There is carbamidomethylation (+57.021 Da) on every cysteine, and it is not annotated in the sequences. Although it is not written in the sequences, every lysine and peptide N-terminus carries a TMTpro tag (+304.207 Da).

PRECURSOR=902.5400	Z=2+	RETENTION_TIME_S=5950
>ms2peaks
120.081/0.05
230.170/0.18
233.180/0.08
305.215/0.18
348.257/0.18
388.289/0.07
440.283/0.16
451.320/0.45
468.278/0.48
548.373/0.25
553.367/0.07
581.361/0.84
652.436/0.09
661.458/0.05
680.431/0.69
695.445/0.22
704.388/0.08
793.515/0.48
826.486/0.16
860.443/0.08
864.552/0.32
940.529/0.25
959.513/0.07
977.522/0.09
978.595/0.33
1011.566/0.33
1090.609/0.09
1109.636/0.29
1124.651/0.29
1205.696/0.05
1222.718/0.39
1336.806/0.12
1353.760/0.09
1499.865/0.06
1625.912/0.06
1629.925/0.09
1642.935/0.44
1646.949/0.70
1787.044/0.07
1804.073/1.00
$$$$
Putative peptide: YLVLANMLMK
Confidence in the match: 0.99
Close rivals: none found
Modified residues: only the fixed ones
Chemical formula: C71[13C]14H144N14[15N]4O19S2
Theoretical neutral mass: 1803.0648 Da
Error: +0.4 ppm
Bonds covered: 9 of 9
Organism: Rattus norvegicus
Assignments: 1804.073 = precursor; 581.361 = b2; 680.431 = b3; 468.278 = b1; 793.515 = b4; 451.320 = y1; 1222.718 = b8; 978.595 = b6; 1011.566 = y6; 864.552 = b5; 1124.651 = y7; 1109.636 = b7; 940.529 = y5; 695.445 = y3; 305.215 = tag ion; 440.283 = a1; 826.486 = y4; 1336.806 = y9; 1353.760 = b9; 652.436 = a3; 553.367 = a2; 1205.696 = b8-NH3

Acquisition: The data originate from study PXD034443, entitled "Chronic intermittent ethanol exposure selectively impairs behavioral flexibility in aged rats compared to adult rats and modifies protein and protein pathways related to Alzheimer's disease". The specimen is from Rattus norvegicus. Sample details: material: hippocampus; time: young adult (8 weeks old at start); tmt mix: ethanol gavage and water gavage rats; fraction: 10. The proteins were cleaved with trypsin. The data come from Q Exactive HF.